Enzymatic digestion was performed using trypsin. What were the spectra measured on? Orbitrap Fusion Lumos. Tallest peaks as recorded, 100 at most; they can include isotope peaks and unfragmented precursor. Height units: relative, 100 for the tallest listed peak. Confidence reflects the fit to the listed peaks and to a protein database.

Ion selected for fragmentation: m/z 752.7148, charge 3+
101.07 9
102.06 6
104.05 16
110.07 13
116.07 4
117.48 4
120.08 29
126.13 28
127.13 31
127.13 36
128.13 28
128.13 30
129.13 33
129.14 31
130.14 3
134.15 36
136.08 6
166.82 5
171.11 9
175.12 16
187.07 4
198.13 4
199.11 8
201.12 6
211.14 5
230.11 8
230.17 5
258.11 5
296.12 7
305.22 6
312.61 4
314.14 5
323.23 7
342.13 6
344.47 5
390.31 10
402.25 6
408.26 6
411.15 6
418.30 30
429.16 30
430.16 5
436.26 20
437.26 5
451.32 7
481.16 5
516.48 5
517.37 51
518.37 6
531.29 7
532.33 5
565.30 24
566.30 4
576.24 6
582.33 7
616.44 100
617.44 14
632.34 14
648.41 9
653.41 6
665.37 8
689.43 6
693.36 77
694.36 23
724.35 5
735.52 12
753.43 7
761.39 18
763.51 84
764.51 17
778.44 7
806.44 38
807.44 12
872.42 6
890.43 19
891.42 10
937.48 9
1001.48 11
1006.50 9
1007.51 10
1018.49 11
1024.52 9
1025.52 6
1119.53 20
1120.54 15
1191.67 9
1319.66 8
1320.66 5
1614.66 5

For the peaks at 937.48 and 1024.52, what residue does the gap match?
The residue matching the gap of 87.04 is serine (S), residue mass 87.03.

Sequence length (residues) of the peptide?
Number of residues: 16.

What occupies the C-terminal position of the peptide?
Residue: arginine (R).

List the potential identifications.
[TMTpro]-MEQLMSITQEETENLR
P(correct): 99%

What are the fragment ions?
175.12 y(1), 402.25 y(3), 531.29 y(4), 632.34 y(5), 761.39 y(6), 890.43 y(7), 1018.49 y(8), 1119.53 y(9), 1319.66 y(11), 436.26 b(1), 565.30 b(2), 693.36 b(3), 806.44 b(4), 937.48 b(5), 1024.52 b(6), 872.42 y(7)-H2O, 1001.48 y(8)-NH3, 1006.50 b(6)-H2O, 408.26 a(1), 665.37 a(3), 101.07 Imm-Q, 102.06 Imm-E, 104.05 Imm-M, 305.22 whole tag, 126.13 reporter, 127.13 reporter, 127.13 reporter, 128.13 reporter, 128.13 reporter, 129.13 reporter, 129.14 reporter, 130.14 reporter, 134.15 reporter, 437.26 b(1)+i, 566.30 b(2)+i, 694.36 b(3)+i, 807.44 b(4)+i, 1025.52 b(6)+i, 1120.54 y(9)+i, 1320.66 y(11)+i